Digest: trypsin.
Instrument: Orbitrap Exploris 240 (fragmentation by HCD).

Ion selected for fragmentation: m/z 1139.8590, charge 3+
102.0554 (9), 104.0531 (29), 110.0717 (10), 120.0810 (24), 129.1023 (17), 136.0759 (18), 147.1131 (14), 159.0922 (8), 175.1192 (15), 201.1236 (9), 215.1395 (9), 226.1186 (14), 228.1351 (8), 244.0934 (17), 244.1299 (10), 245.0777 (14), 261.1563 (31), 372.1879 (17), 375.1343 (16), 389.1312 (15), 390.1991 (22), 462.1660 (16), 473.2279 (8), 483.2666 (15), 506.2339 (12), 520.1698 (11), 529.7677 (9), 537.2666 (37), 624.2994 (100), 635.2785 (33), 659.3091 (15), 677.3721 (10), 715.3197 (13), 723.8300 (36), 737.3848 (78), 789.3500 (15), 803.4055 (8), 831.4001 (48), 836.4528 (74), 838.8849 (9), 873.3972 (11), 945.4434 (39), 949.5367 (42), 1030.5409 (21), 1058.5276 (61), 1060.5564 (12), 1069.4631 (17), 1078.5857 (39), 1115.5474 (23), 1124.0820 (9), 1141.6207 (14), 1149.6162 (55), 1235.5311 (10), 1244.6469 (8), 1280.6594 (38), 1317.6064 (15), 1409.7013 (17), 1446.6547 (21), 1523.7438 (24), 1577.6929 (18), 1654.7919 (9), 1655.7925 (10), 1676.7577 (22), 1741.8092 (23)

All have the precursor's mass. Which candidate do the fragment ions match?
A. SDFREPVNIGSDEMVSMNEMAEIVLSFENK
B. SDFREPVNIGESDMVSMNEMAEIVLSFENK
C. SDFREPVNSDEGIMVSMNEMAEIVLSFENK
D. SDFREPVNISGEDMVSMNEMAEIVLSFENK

A

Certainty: 0.99
Peak assignments:
- y1+, 147.1131
- y2+, 261.1563
- y3+, 390.1991
- y4+, 537.2666
- y5+, 624.2994
- y6+, 737.3848
- y7+, 836.4528
- y8+, 949.5367
- y9+, 1078.5857
- y10+, 1149.6162
- y11+, 1280.6594
- y12+, 1409.7013
- y13+, 1523.7438
- y14+, 1654.7919
- y15+, 1741.8092
- b4+, 506.2339
- b5+, 635.2785
- b7+, 831.4001
- b8+, 945.4434
- b8++, 473.2279
- b9+, 1058.5276
- b9++, 529.7677
- b10+, 1115.5474
- b12+, 1317.6064
- b12++, 659.3091
- b13+, 1446.6547
- b13++, 723.8300
- b14+, 1577.6929
- b14++, 789.3500
- b15+, 1676.7577
- b15++, 838.8849
- b19++, 1069.4631
- y1-H2O+, 129.1023
- y2-NH3+, 244.1299
- y3-H2O+, 372.1879
- b13-NH3++, 715.3197
- b16-H2O++, 873.3972
- a7+, 803.4055
- internal LS, 201.1236
- internal NI, 228.1351
- internal NE, 244.0934
- internal DE, 245.0777
- internal MNE, 375.1343
- internal GSDE, 389.1312
- internal SMNE, 462.1660
- imm. E, 102.0554
- imm. M, 104.0531
- imm. F, 120.0810
- y14+ M+1, 1655.7925